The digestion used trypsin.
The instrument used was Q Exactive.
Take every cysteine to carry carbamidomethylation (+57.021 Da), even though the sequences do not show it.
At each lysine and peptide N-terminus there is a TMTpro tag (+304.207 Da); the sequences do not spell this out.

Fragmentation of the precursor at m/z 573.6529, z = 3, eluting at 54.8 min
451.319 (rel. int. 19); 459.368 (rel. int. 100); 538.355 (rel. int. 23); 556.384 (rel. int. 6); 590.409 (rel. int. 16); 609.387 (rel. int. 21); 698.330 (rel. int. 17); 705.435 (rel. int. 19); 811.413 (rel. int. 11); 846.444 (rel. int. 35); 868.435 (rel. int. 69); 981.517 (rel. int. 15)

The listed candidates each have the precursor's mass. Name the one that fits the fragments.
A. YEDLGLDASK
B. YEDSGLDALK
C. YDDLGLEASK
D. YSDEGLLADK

YDDLGLEASK (C). For the b and y ions, the match counts are 3 for A, 1 for B, 7 for C and 1 for D.

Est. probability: 0.99
Assignments: y1 451.319 | y2 538.355 | y3 609.387 | b3 698.330 | b4 811.413 | b5 868.435 | b6 981.517